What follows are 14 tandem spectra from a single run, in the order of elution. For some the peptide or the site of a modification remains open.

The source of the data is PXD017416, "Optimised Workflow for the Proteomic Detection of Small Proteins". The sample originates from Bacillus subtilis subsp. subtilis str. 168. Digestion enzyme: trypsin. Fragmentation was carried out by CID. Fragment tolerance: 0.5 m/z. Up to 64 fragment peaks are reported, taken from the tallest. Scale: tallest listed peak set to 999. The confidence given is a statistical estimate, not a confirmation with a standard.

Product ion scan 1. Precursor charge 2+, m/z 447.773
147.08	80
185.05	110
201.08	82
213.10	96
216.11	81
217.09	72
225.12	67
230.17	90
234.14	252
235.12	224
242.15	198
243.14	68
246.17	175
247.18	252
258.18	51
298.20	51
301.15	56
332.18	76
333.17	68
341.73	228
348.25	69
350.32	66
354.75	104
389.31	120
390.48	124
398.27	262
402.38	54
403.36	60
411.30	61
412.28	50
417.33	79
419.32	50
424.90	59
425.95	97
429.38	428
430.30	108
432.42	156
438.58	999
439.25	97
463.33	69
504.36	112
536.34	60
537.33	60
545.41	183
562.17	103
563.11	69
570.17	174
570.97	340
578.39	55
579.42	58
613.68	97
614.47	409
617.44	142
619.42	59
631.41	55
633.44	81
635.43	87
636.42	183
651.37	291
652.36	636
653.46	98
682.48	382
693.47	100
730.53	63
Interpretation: (+26.02)-VSHLVSVK [uncertain, 50%]; or something else [uncertain, 50%]
Annotation: 147.08 (y1) | 185.05 (a2) | 213.10 (b2) | 246.17 (y2) | 332.18 (b3-H2O) | 341.73 (y6(2+)) | 350.32 (b3) | 432.42 (y4) | 438.58 (parent-H2O(2+)) | 463.33 (b4) | 545.41 (y5) | 562.17 (b5) | 631.41 (b6-H2O) | 682.48 (y6) | 730.53 (b7-H2O)

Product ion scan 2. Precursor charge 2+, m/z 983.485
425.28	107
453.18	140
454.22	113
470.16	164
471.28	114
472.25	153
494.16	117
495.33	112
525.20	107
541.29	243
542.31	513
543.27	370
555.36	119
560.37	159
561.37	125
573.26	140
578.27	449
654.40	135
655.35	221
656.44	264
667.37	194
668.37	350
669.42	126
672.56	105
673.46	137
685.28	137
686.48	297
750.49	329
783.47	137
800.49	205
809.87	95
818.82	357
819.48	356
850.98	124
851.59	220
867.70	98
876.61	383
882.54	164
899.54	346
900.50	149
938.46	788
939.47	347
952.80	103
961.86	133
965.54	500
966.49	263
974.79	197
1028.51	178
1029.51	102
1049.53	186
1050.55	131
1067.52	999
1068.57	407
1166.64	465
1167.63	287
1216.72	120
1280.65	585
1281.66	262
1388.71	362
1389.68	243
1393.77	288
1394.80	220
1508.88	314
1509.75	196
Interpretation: TLDKDLNVESTGDTSAATK [secure, 99%]
Annotation: 555.36 (b5-H2O) | 560.37 (y6-H2O) | 573.26 (b5) | 578.27 (y6) | 668.37 (b6-H2O) | 686.48 (b6) | 750.49 (y8) | 783.47 (b7-NH3) | 800.49 (b7) | 818.82 (y16(2+)) | 851.59 (y9) | 876.61 (y17(2+)) | 882.54 (b8-NH3) | 899.54 (b8) | 900.50 (b8 iso1) | 938.46 (y10) | 939.47 (y10 iso1) | 974.79 (parent-H2O(2+)) | 1028.51 (b9) | 1029.51 (b9 iso1) | 1049.53 (y11-H2O) | 1067.52 (y11) | 1068.57 (y11 iso1) | 1166.64 (y12) | 1167.63 (y12 iso1) | 1216.72 (b11) | 1280.65 (y13) | 1281.66 (y13 iso1) | 1388.71 (b13) | 1389.68 (b13 iso1) | 1393.77 (y14) | 1394.80 (y14 iso1) | 1508.88 (y15) | 1509.75 (y15 iso1)

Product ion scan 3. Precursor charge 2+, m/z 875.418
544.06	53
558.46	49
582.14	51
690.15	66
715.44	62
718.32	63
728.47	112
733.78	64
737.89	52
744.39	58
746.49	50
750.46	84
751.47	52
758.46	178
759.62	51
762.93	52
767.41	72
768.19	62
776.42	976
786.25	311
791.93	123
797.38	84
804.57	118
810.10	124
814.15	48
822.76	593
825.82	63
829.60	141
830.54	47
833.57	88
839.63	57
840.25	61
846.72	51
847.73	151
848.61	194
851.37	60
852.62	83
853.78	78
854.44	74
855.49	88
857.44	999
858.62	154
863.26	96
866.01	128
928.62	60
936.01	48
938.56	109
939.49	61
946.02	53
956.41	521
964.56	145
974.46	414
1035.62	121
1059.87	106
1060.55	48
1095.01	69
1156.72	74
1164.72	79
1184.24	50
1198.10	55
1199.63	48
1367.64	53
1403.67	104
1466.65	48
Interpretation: AAQVSEEASTPQGFNTL [probable, 90%]
Annotation: 558.46 (a6) | 715.44 (b7) | 758.46 (y7-H2O) | 759.62 (y7-H2O iso1) | 776.42 (y7) | 786.25 (b8) | 855.49 (b9-H2O) | 956.41 (b10-H2O) | 964.56 (y9) | 974.46 (b10) | 1035.62 (y10) | 1164.72 (y11) | 1199.63 (b12) | 1403.67 (b14)

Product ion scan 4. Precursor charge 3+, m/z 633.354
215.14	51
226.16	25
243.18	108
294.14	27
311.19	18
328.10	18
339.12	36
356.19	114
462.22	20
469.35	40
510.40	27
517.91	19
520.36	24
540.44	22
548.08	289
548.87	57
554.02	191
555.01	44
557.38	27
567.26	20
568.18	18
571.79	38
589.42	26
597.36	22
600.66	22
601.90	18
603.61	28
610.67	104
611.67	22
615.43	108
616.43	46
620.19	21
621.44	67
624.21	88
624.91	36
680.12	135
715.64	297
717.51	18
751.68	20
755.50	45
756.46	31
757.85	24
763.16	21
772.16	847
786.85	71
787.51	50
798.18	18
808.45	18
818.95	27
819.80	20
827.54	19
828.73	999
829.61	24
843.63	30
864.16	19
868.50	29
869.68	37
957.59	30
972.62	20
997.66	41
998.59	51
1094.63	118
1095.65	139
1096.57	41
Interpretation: (+57.02)-NAIIATGSRPIELPNFK [probable, 85%]; or something else [outside chance, 15%]
Annotation: 215.14 (a2) | 226.16 (b2-NH3) | 243.18 (b2) | 294.14 (y2) | 356.19 (b3) | 469.35 (b4) | 540.44 (b5) | 557.38 (y9(2+)) | 624.21 (b6-NH3) | 680.12 (y12(2+)) | 715.64 (y13(2+)) | 772.16 (y14(2+)) | 828.73 (y15(2+)) | 957.59 (y8) | 1095.65 (y9-H2O) | 1096.57 (y9-H2O iso1)

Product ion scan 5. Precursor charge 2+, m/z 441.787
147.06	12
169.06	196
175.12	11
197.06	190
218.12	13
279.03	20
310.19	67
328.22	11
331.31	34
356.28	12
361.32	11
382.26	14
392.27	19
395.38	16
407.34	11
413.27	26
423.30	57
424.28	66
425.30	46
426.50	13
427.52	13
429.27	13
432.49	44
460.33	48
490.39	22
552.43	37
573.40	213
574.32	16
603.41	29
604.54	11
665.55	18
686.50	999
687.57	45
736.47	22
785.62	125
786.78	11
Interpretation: PVILEIAK [secure, 99%]
Annotation: 169.06 (a2) | 197.06 (b2) | 310.19 (b3) | 331.31 (y3) | 423.30 (b4) | 460.33 (y4) | 552.43 (b5) | 573.40 (y5) | 574.32 (y5 iso1) | 686.50 (y6) | 687.57 (y6 iso1) | 736.47 (b7) | 785.62 (y7) | 786.78 (y7 iso1)

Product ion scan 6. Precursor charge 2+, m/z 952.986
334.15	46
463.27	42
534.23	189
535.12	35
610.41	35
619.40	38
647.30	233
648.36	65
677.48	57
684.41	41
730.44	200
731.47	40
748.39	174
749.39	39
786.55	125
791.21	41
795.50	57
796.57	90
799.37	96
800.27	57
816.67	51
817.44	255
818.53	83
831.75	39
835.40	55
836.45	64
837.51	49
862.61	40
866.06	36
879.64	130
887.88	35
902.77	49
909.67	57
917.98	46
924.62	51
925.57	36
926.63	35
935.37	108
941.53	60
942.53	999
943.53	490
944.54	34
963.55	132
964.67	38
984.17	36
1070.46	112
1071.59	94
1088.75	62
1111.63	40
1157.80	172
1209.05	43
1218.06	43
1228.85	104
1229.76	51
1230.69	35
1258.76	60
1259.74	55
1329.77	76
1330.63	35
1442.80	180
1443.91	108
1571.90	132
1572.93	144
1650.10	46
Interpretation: (+57.02)-VVYDITSKPPATIEWE [favoured, 75%]; or something else [outside chance, 25%]
Annotation: 334.15 (y2) | 463.27 (y3) | 534.23 (b4) | 535.12 (b4 iso1) | 619.40 (a5) | 647.30 (b5) | 648.36 (b5 iso1) | 730.44 (b6-H2O) | 731.47 (b6-H2O iso1) | 748.39 (y6 or b6) | 786.55 (b14(2+)) | 817.44 (b7-H2O) | 818.53 (b7-H2O iso1) | 835.40 (b7) | 879.64 (b15(2+)) | 924.62 (y8-H2O) | 925.57 (y8-H2O iso1) | 942.53 (y8) | 943.53 (y8 iso1) | 963.55 (b8) | 964.67 (b8 iso1) | 1070.46 (y9) | 1071.59 (y9 iso1) | 1157.80 (b10 or y10) | 1228.85 (b11) | 1229.76 (b11 iso1) | 1258.76 (y11) | 1259.74 (y11 iso1) | 1329.77 (b12) | 1330.63 (b12 iso1) | 1442.80 (b13) | 1443.91 (b13 iso1) | 1571.90 (b14) | 1572.93 (b14 iso1)

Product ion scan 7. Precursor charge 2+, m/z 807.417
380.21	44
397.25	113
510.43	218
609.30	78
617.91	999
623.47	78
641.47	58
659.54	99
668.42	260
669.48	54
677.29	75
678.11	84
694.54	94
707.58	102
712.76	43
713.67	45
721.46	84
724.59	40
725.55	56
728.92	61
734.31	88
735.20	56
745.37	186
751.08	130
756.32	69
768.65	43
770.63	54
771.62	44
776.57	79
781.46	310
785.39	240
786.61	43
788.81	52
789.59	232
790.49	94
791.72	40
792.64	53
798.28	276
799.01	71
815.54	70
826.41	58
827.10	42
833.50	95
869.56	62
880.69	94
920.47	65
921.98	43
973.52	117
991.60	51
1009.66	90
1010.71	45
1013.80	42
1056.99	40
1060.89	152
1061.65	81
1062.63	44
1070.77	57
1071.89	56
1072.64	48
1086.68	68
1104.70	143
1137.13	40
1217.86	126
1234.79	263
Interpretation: DYTPQEVSAIILQH [probable, 90%]
Annotation: 397.25 (y3) | 510.43 (y4) | 617.91 (y11(2+)) | 623.47 (y5) | 659.54 (y12-H2O(2+)) | 668.42 (y12(2+)) | 694.54 (y6) | 734.31 (b6) | 781.46 (y7) | 798.28 (parent-H2O(2+)) | 815.54 (b7-H2O) | 833.50 (b7) | 880.69 (y8) | 920.47 (b8) | 973.52 (b9-H2O) | 1009.66 (y9) | 1010.71 (y9 iso1) | 1086.68 (b10-H2O) | 1104.70 (b10) | 1217.86 (b11 or y11-NH3) | 1234.79 (y11)

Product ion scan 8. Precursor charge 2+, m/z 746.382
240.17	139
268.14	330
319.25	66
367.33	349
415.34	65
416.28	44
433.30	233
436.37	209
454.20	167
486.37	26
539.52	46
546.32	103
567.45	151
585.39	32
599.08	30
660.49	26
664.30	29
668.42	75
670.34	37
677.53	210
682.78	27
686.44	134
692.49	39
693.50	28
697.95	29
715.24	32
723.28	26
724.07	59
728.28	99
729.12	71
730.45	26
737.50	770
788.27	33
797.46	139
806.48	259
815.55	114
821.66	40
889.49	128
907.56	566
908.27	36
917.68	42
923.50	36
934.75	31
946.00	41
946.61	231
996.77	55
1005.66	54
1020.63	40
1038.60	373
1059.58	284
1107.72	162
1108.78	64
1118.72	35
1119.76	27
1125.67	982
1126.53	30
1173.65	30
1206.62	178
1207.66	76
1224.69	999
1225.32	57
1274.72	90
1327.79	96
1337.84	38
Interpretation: (+57.02)-PLVSMTEMLNTAK [favoured, 70%]; or something else [outside chance, 30%]
Annotation: 240.17 (a2) | 268.14 (b2) | 319.25 (y3) | 367.33 (b3) | 415.34 (y4-H2O) | 433.30 (y4) | 436.37 (b4-H2O) | 454.20 (y8(2+) or b4) | 546.32 (y5) | 567.45 (b5-H2O) | 585.39 (b5) | 668.42 (b6-H2O) | 677.53 (y6) | 686.44 (b6) | 737.50 (parent-H2O(2+)) | 797.46 (b7-H2O) | 806.48 (y7) | 815.55 (b7) | 889.49 (y8-H2O) | 907.56 (y8) | 946.61 (b8) | 1020.63 (y9-H2O) | 1038.60 (y9) | 1059.58 (b9) | 1125.67 (y10) | 1126.53 (y10 iso1) | 1173.65 (b10) | 1206.62 (y11-H2O) | 1224.69 (y11) | 1274.72 (b11) | 1327.79 (b12-H2O) | 1337.84 (y12)

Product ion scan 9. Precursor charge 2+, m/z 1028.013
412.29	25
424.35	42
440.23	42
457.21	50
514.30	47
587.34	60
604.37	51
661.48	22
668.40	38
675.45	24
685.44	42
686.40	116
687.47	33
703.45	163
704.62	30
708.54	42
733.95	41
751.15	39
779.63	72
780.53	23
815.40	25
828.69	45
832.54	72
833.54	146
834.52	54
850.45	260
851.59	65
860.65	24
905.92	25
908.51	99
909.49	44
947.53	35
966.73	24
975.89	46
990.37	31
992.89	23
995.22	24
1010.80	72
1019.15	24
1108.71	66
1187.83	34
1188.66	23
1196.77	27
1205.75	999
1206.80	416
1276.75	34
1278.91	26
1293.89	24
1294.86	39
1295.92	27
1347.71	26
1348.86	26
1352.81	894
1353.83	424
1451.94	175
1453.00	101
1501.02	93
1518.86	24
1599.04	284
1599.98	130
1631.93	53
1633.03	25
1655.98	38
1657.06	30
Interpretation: not identified

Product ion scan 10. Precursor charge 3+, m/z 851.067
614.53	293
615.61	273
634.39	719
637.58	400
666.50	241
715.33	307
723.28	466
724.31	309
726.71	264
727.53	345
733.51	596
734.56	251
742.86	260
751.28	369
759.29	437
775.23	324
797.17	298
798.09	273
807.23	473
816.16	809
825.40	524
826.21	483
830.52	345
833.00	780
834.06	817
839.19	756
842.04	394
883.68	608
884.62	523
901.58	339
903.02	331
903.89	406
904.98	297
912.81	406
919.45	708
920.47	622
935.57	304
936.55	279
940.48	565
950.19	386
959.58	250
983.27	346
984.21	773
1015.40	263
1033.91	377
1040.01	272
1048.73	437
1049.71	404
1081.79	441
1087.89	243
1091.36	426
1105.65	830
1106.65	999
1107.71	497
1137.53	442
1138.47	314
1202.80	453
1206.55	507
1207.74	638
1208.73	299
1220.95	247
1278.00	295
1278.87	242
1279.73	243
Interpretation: GAEITISASGADENDALN(+0.98)ALEETMK [favoured, 65%]; or GAEITISASGADEN(+0.98)DALNALEETMK [outside chance, 15%]; or something else [outside chance, 20%]
Same sequence; the site is what is uncertain.
Annotation for the leading candidate: 666.50 (y12-H2O(2+)) | 742.86 (b16-H2O(2+)) | 797.17 (y14(2+)) | 830.52 (b9) | 833.00 (y15(2+)) | 901.58 (b19(2+)) | 940.48 (y18(2+)) | 984.21 (y19(2+)) | 1091.36 (y21(2+)) | 1137.53 (b23(2+))

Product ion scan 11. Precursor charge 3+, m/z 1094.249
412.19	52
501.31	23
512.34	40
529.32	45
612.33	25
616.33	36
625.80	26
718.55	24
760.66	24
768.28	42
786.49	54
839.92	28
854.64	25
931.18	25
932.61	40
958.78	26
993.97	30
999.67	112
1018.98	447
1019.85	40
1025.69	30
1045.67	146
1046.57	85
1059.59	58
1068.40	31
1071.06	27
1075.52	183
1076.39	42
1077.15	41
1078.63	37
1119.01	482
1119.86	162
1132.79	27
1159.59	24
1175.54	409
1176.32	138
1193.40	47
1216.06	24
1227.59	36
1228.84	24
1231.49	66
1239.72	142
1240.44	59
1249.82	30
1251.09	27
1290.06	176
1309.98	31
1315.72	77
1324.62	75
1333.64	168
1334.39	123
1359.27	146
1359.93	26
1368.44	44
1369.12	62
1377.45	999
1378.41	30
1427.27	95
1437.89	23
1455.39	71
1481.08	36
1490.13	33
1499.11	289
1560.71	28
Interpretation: (+57.02)-DLSGVSSTQISLPFITAGEAGPLHLELTLTR [outside chance, 35%]; or something else [favoured, 65%]
Annotation: 412.19 (b4-H2O) | 529.32 (b5) | 616.33 (b6) | 839.92 (y16(2+)) | 932.61 (b9) | 999.67 (y29(3+)) | 1018.98 (y19(2+)) | 1075.52 (y20(2+)) | 1078.63 (y9-NH3) | 1119.01 (y21(2+)) | 1175.54 (y22(2+)) | 1227.59 (b12-H2O) | 1249.82 (y11) | 1290.06 (y24(2+)) | 1333.64 (y25(2+))

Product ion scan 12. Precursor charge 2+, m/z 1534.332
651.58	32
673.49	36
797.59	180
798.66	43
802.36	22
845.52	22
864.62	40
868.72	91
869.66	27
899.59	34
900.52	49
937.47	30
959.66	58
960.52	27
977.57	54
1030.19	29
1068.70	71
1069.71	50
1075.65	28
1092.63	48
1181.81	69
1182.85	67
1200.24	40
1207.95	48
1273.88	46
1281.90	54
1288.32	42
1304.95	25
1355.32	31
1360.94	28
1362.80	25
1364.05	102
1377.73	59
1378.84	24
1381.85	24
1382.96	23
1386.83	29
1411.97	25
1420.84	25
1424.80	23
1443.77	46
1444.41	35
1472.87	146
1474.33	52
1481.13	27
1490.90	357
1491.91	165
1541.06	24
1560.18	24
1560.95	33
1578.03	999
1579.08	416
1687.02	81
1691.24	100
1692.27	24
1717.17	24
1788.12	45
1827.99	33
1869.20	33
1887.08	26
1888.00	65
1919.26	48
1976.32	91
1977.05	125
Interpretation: IGMTQVFAEN(+0.98)GDLIPVTVIEAAPNVVLQK [probable, 85%]; or something else [outside chance, 15%]
Annotation: 797.59 (y7) | 798.66 (y7 iso1) | 868.72 (y8) | 869.66 (y8 iso1) | 959.66 (b9-H2O) | 977.57 (b9) | 1068.70 (y10) | 1069.71 (y10 iso1) | 1075.65 (b10-NH3) | 1092.63 (b10) | 1181.81 (y11) | 1364.05 (y13-H2O) | 1377.73 (b13) | 1378.84 (b13 iso1) | 1381.85 (y13) | 1382.96 (y13 iso1) | 1472.87 (b14-H2O) | 1481.13 (y14) | 1490.90 (b14) | 1491.91 (b14 iso1) | 1560.95 (y15-NH3) | 1578.03 (y15) | 1579.08 (y15 iso1) | 1687.02 (b16) | 1691.24 (y16) | 1692.27 (y16 iso1) | 1788.12 (b17) | 1869.20 (b18-H2O) | 1887.08 (b18) | 1919.26 (y18) | 1976.32 (y19)

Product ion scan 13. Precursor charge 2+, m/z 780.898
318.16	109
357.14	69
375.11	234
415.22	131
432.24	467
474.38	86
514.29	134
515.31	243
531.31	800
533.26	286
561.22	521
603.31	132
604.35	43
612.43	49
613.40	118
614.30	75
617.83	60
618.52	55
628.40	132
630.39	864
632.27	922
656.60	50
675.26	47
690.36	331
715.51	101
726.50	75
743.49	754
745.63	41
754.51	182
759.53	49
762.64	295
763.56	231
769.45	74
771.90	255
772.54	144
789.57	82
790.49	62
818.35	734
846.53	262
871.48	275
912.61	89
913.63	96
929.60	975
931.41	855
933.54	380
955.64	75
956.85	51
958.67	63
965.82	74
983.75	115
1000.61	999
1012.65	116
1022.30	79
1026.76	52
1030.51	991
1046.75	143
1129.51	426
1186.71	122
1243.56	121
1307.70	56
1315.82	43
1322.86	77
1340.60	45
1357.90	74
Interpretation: (+26.02)-FGSGWAWLVVNNGK [probable, 90%]
Annotation: 318.16 (b3 or y3) | 357.14 (b4-H2O) | 375.11 (b4) | 415.22 (y4-NH3) | 432.24 (y4) | 514.29 (y5-NH3) | 531.31 (y5) | 533.26 (a5) | 561.22 (b5) | 612.43 (y6-H2O) | 630.39 (y6) | 632.27 (b6) | 726.50 (y7-NH3) | 743.49 (y7) | 771.90 (parent-H2O(2+)) | 818.35 (b7) | 929.60 (y8) | 931.41 (b8) | 1000.61 (y9) | 1030.51 (b9) | 1129.51 (b10) | 1186.71 (y10) | 1243.56 (y11 or b11) | 1340.60 (b12-NH3)

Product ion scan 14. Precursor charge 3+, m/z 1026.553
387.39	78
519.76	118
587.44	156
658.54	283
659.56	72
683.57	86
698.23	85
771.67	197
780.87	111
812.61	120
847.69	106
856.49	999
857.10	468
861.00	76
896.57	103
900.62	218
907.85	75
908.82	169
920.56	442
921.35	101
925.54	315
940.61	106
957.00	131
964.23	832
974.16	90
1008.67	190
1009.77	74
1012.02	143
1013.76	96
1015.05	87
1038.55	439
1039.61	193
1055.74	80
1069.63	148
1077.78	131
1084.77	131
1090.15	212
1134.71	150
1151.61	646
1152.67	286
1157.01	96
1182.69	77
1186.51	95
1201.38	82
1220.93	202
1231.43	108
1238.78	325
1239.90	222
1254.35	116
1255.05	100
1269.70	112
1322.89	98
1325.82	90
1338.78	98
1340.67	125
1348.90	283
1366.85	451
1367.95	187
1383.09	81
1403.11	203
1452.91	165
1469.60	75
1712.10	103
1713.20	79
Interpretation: (+57.02)-LGVNIEELLLSQPDTGEQALEIAEALVR [favoured, 70%]; or something else [outside chance, 30%]
Annotation: 387.39 (y3) | 587.44 (y5) | 658.54 (y6) | 659.56 (y6 iso1) | 683.57 (b6) | 771.67 (y7) | 812.61 (b7) | 847.69 (y16-H2O(2+)) | 856.49 (y16(2+)) | 900.62 (y8) | 920.56 (y17(2+)) | 925.54 (b8) | 964.23 (y18(2+)) | 1013.76 (y9) | 1038.55 (b9) | 1039.61 (b9 iso1) | 1084.77 (y10) | 1134.71 (b10-NH3) | 1151.61 (b10) | 1152.67 (b10 iso1) | 1238.78 (b11) | 1239.90 (b11 iso1) | 1348.90 (b12-H2O) | 1366.85 (b12) | 1367.95 (b12 iso1) | 1403.11 (b26(2+)) | 1712.10 (y16) | 1713.20 (y16 iso1)